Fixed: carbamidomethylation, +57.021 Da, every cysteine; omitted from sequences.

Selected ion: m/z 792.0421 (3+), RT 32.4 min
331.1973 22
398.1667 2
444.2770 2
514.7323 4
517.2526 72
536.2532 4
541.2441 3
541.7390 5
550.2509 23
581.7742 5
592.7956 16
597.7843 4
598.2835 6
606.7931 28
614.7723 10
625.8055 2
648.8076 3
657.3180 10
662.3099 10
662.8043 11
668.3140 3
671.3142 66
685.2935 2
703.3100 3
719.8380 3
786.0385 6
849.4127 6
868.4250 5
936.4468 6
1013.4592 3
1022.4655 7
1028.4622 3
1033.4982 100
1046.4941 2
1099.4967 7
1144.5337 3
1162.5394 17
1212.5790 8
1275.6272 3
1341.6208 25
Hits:
  GPQDNRSLCALEPSGCTSLPSK - 0.99
Modifications: only the fixed ones
Chemical formula: C96H160N30O36S2
Calculated monoisotopic mass: 2373.1053 Da
Error: -0.3 ppm
Intensity explained: 90%
Backbone bonds with an ion: 12 of 21
Neutral mass: 2373.104 Da
Peak labels:
* 331.1973 = y3
* 398.1667 = b4
* 444.2770 = y4
* 514.7323 = b9^2
* 517.2526 = y10^2
* 541.2441 = b10-18^2
* 541.7390 = b10-17^2
* 550.2509 = b10^2
* 581.7742 = y11^2
* 597.7843 = b11-18^2
* 598.2835 = b11-17^2
* 606.7931 = b11^2
* 662.3099 = b12-18^2
* 662.8043 = b12-17^2
* 668.3140 = b6
* 671.3142 = b12^2
* 719.8380 = b13^2
* 786.0385 = precursor-18^3
* 849.4127 = y8
* 868.4250 = b8
* 936.4468 = y9
* 1013.4592 = b19-18^2
* 1022.4655 = b19^2
* 1028.4622 = b9
* 1033.4982 = y10
* 1046.4941 = y19^2
* 1099.4967 = b10
* 1144.5337 = y11-18
* 1162.5394 = y11
* 1212.5790 = b11
* 1275.6272 = y12
* 1341.6208 = b12

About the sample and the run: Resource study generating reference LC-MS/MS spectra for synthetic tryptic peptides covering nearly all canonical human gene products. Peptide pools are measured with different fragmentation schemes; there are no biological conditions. Sample details: run type: standard. Fragmented by HCD. Origin: chemical peptide synthesis.